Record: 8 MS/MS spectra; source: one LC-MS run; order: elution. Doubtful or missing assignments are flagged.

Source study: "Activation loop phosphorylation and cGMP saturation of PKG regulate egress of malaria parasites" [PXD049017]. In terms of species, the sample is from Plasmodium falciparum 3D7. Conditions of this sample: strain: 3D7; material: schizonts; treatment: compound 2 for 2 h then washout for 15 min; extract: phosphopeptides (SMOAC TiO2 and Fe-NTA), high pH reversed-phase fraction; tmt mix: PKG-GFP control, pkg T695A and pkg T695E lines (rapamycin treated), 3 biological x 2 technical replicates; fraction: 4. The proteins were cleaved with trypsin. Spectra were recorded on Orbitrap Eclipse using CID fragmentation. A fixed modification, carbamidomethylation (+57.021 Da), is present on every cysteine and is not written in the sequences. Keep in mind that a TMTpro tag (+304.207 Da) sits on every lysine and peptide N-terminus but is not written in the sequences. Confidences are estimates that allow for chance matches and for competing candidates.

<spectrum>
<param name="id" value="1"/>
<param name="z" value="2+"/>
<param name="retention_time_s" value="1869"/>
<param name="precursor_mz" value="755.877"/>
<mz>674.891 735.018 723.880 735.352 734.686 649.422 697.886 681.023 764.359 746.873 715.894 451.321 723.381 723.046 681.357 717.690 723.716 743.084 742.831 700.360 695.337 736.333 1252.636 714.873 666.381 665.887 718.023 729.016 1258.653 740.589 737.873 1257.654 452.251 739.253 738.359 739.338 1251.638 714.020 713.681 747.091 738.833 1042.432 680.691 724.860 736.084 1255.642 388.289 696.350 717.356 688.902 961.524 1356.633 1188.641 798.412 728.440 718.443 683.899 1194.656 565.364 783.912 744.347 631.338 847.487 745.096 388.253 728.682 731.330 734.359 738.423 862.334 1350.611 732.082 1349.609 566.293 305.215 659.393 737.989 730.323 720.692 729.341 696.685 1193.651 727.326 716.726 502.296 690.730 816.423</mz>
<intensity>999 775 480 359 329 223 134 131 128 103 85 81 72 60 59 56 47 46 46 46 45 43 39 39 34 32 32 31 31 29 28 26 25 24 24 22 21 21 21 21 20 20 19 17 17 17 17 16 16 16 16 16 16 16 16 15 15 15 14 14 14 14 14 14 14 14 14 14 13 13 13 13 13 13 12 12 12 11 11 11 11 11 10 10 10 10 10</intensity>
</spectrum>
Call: M(ox)NES(ph)PTK
Chance of being right: 90%
Monoisotopic mass: 1509.7395 Da
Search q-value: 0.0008
Explained peaks:
* 305.215 = tag ion
* 451.321 = y1
* 452.251 = b1
* 502.296 = b2-CH4SO
* 566.293 = b2
* 631.338 = b3-CH4SO
* 649.422 = y3
* 695.337 = b3
* 718.443 = y4-H3PO4
* 723.880 = p-CH4SO²⁺
* 746.873 = p-H2O²⁺
* 764.359 = b4-H3PO4
* 798.412 = y4-H2O
* 816.423 = y4
* 847.487 = y5-H3PO4
* 862.334 = b4
* 961.524 = y6-H3PO4
* 1042.432 = b6-H2O

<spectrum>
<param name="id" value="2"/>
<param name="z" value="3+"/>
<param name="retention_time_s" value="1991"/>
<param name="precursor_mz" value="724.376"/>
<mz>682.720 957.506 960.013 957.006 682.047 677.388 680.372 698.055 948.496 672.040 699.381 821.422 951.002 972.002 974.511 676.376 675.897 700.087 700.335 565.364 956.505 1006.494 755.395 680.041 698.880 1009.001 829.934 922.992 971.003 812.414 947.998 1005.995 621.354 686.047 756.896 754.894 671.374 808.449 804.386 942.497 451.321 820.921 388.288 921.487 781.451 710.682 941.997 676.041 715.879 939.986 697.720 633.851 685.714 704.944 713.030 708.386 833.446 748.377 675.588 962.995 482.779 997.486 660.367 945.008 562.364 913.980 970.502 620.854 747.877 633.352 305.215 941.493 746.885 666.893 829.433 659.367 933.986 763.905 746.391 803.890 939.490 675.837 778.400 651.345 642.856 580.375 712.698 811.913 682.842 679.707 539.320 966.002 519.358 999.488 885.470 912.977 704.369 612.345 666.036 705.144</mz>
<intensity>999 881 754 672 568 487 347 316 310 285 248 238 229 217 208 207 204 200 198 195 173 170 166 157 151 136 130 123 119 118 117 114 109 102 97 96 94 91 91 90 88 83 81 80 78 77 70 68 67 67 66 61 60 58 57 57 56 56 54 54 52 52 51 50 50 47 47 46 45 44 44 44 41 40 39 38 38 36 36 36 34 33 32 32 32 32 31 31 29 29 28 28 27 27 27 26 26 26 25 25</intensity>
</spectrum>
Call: TRDSS(ph)YIRNENK
Chance of being right: 70%
Competing matches: TRDS(ph)SYIRNENK (20%)
Positional isomers that this scan does not fully resolve.
Explained peaks (best match):
* 305.215 = tag ion
* 451.321 = y1
* 482.779 = y5²⁺
* 539.320 = y6²⁺
* 562.364 = b2
* 565.364 = y2
* 612.345 = y7-NH3²⁺
* 620.854 = y7²⁺
* 633.352 = b8-H3PO4²⁺
* 633.851 = b8-H3PO4²⁺ 13C
* 660.367 = b3-NH3
* 677.388 = b3
* 698.880 = y9-H3PO4²⁺
* 699.381 = y9-H3PO4²⁺ 13C
* 754.894 = b10-H3PO4²⁺
* 755.395 = b10-H3PO4²⁺ 13C
* 808.449 = y4
* 811.913 = b11-H3PO4²⁺
* 833.446 = b5-H3PO4

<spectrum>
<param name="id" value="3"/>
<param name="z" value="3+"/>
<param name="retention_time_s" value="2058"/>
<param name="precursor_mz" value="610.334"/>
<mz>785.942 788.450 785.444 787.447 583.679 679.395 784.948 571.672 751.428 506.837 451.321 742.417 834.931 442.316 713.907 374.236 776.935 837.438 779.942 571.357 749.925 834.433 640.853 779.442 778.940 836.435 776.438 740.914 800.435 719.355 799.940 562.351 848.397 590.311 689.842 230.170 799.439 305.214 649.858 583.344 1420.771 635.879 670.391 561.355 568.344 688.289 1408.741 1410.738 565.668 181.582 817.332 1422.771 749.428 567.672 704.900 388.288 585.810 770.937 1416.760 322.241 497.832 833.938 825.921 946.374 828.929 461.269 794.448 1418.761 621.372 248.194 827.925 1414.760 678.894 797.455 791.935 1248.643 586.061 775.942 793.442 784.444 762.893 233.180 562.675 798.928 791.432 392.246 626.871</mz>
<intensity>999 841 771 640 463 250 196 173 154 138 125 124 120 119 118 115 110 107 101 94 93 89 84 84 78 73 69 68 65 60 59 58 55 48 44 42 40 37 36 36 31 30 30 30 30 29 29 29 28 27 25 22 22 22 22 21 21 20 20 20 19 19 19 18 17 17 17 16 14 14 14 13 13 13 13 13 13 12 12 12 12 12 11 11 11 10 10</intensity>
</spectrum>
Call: SS(ph)EEEKK
Chance of being right: 85%
Competing matches: S(ph)SEEEKK (5%)
Positional isomers that this scan does not fully resolve.
Monoisotopic mass: 1827.9801 Da
Explained peaks (best match):
* 305.214 = tag ion
* 392.246 = b1
* 442.316 = y2²⁺
* 451.321 = y1
* 461.269 = b2-H3PO4
* 497.832 = y3-H2O²⁺
* 506.837 = y3²⁺
* 562.351 = y4-H2O²⁺
* 571.357 = y4²⁺
* 590.311 = b3-H3PO4
* 626.871 = y5-H2O²⁺
* 635.879 = y5²⁺
* 640.853 = b6-H3PO4²⁺
* 670.391 = y6-H3PO4²⁺
* 688.289 = b3
* 689.842 = b6²⁺
* 719.355 = b4-H3PO4
* 817.332 = b4
* 848.397 = b5-H3PO4
* 946.374 = b5

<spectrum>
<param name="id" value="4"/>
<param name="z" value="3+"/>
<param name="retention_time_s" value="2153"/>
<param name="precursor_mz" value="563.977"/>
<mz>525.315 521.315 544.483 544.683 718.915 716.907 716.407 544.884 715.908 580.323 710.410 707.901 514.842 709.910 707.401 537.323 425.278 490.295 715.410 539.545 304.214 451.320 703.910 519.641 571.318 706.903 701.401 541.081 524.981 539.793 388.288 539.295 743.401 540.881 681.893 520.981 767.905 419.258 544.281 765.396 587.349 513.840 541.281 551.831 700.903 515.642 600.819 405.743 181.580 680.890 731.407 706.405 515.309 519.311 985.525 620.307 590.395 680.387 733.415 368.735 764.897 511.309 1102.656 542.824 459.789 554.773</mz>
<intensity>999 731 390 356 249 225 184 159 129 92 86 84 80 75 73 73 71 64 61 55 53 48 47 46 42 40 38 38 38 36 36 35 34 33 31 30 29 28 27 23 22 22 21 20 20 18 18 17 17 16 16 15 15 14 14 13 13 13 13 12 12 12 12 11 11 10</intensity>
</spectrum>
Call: NAPSS(ph)IERK
Chance of being right: 85%
Competing matches: NAPS(ph)SIERK (5%)
Positional isomers that this scan does not fully resolve.
Monoisotopic mass: 1688.9108 Da
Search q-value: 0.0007
Explained peaks (best match):
* 304.214 = y2²⁺
* 368.735 = y3²⁺
* 419.258 = b1
* 425.278 = y4²⁺
* 451.320 = y1
* 459.789 = y5-H3PO4²⁺
* 490.295 = b2
* 551.831 = y7-H3PO4²⁺
* 571.318 = b8-H3PO4²⁺
* 587.349 = b3
* 590.395 = y2-NH3
* 600.819 = y7²⁺
* 620.307 = b8²⁺
* 743.401 = b5-H3PO4
* 985.525 = b7-H3PO4
* 1102.656 = y7-H3PO4

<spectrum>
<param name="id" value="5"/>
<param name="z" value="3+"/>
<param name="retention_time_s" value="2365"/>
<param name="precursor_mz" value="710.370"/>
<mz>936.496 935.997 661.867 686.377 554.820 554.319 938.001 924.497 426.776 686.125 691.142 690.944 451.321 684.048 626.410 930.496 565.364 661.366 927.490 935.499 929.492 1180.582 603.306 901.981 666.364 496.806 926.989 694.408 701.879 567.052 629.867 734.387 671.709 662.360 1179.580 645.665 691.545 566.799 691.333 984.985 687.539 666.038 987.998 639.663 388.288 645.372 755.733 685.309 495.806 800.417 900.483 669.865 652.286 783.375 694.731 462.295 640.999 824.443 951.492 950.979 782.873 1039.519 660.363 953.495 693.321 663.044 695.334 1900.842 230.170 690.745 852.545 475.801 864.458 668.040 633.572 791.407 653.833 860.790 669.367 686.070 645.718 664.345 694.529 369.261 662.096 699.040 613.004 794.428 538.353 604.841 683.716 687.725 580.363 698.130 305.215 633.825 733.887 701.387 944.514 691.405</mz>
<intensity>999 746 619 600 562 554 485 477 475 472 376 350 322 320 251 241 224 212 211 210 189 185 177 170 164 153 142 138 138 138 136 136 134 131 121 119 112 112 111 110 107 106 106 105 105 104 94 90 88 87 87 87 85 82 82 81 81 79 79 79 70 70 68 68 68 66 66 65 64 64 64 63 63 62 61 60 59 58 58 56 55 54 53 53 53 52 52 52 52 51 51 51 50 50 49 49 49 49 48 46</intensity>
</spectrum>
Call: KDAS(ph)DTEENK
Chance of being right: 99%
Monoisotopic mass: 2128.0871 Da
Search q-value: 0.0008
Explained peaks:
* 305.215 = tag ion
* 369.261 = b1²⁺
* 426.776 = b2²⁺
* 451.321 = y1
* 462.295 = b3²⁺
* 496.806 = b4-H3PO4²⁺
* 554.319 = b5-H3PO4²⁺
* 554.820 = b5-H3PO4²⁺ 13C
* 565.364 = y2
* 603.306 = b5²⁺
* 604.841 = b6-H3PO4²⁺
* 653.833 = b6²⁺
* 669.367 = b7-H3PO4²⁺
* 669.865 = b7-H3PO4²⁺ 13C
* 694.408 = y3
* 733.887 = b8-H3PO4²⁺
* 782.873 = b8²⁺
* 783.375 = b8²⁺ 13C
* 852.545 = b2
* 924.497 = y5
* 1039.519 = y6
* 1179.580 = y8-H3PO4

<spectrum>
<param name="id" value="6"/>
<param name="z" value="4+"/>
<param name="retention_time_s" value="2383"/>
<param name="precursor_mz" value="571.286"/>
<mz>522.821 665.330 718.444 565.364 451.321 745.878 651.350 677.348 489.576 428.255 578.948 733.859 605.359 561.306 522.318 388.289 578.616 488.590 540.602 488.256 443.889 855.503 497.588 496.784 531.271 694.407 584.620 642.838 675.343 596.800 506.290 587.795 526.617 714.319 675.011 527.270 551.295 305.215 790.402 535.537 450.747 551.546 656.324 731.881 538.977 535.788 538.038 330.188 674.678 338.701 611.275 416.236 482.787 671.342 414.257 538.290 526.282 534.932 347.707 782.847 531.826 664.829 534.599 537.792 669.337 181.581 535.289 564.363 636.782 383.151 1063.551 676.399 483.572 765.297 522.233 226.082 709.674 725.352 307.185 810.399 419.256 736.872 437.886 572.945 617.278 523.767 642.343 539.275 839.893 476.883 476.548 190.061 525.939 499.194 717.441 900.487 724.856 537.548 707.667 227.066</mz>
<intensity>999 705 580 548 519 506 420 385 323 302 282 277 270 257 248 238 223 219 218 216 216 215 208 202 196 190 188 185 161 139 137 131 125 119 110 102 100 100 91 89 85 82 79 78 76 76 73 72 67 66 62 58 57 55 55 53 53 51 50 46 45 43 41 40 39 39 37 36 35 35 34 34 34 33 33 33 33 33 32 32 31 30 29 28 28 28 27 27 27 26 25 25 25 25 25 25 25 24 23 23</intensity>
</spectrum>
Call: NSVLHHEYS(ph)HENK
Chance of being right: 99%
Monoisotopic mass: 2281.1138 Da
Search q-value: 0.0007
Explained peaks:
* 305.215 = tag ion
* 338.701 = y3-H2O²⁺
* 347.707 = y3²⁺
* 416.236 = y4²⁺
* 419.256 = b1
* 428.255 = b5²⁺
* 450.747 = y5-H3PO4²⁺
* 451.321 = y1
* 476.548 = y8³⁺
* 476.883 = y8³⁺ 13C
* 496.784 = b6²⁺
* 506.290 = b2
* 522.233 = y9³⁺
* 561.306 = b7²⁺
* 565.364 = y2
* 596.800 = y7-H3PO4²⁺
* 605.359 = b3
* 611.275 = b12³⁺
* 636.782 = y7-H2O²⁺
* 642.838 = b8²⁺
* 665.330 = y8-H3PO4²⁺
* 676.399 = y3-H2O
* 677.348 = b9-H3PO4²⁺
* 694.407 = y3
* 714.319 = y8²⁺
* 718.444 = b4
* 733.859 = y9-H3PO4²⁺
* 745.878 = b10-H3PO4²⁺
* 782.847 = y9²⁺
* 790.402 = y10-H3PO4²⁺
* 810.399 = b11-H3PO4²⁺
* 855.503 = b5
* 900.487 = y5-H3PO4
* 1063.551 = y6-H3PO4

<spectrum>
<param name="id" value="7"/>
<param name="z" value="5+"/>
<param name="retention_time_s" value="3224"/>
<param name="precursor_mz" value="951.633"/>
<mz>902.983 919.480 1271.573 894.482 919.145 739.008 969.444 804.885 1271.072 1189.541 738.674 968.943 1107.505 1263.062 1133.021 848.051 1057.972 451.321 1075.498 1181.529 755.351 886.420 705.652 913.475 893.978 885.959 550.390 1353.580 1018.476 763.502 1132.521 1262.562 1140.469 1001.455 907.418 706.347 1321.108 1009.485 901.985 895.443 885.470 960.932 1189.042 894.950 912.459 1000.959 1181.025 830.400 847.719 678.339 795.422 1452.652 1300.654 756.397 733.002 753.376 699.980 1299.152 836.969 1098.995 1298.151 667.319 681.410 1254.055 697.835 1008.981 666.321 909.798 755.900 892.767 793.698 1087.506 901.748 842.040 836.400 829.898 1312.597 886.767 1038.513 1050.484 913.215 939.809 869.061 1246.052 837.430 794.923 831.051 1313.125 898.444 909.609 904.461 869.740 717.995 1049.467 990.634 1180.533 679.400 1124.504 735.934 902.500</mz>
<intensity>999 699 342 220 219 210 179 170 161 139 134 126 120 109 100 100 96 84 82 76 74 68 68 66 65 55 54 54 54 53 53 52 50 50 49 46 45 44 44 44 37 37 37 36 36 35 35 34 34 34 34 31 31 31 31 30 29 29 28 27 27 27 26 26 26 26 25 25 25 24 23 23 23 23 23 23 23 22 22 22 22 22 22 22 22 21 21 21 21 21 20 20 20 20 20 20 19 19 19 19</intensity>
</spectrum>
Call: TKCS(ph)NDDVYDNNVYNNNVYDNNVHNNNVHNNNVR
Chance of being right: 70%
Competing matches: T(ph)KCSNDDVYDNNVYNNNVYDNNVHNNNVHNNNVR (15%)
Positional isomers that this scan does not fully resolve.
Explained peaks (best match):
* 666.321 = y11²⁺
* 697.835 = b6²⁺
* 753.376 = y6
* 755.351 = b7²⁺
* 755.900 = b8-H3PO4²⁺
* 756.397 = b8-H3PO4²⁺ 13C
* 804.885 = b8²⁺
* 829.898 = y14²⁺
* 830.400 = y14²⁺ 13C
* 837.430 = b9-H3PO4²⁺
* 847.719 = y21³⁺
* 848.051 = y21³⁺ 13C
* 886.420 = b9²⁺
* 968.943 = y16²⁺
* 969.444 = y16²⁺ 13C
* 1000.959 = b11²⁺
* 1001.455 = b11²⁺ 13C
* 1008.981 = b12-H3PO4²⁺
* 1009.485 = b12-H3PO4²⁺ 13C
* 1018.476 = y17²⁺
* 1049.467 = y26³⁺
* 1057.972 = b12²⁺
* 1075.498 = y18²⁺
* 1098.995 = b13-NH3²⁺
* 1107.505 = b13²⁺
* 1132.521 = y19²⁺
* 1133.021 = y19²⁺ 13C
* 1180.533 = b14-NH3²⁺
* 1181.025 = y20-NH3²⁺
* 1181.529 = y20-NH3²⁺ 13C
* 1189.042 = b14²⁺
* 1189.541 = y20²⁺
* 1246.052 = b15²⁺
* 1262.562 = y21-NH3²⁺
* 1263.062 = y21-NH3²⁺ 13C
* 1271.072 = y21²⁺
* 1271.573 = y21²⁺ 13C

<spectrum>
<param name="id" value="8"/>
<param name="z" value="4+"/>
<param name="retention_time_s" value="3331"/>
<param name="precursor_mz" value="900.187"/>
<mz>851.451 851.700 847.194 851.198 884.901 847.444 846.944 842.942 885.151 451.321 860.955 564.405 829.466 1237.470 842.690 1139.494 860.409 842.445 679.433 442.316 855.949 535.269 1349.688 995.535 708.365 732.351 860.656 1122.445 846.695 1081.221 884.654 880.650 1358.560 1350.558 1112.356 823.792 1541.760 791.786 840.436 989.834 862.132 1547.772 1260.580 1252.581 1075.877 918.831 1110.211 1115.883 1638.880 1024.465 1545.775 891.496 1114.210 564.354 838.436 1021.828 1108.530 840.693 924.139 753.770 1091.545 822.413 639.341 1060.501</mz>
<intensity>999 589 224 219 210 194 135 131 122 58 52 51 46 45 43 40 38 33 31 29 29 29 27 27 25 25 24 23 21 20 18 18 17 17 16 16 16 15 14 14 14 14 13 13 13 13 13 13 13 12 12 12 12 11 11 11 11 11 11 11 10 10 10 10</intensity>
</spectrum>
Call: DDNT(ph)S(ph)DNNNNNINKEEDKK
Chance of being right: 90%
Monoisotopic mass: 3596.7139 Da
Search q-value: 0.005
Explained peaks:
* 442.316 = y2²⁺
* 451.321 = y1
* 535.269 = b2
* 564.354 = y4²⁺
* 732.351 = b4-H3PO4
* 829.466 = y13³⁺
* 1021.828 = y17³⁺
* 1112.356 = b6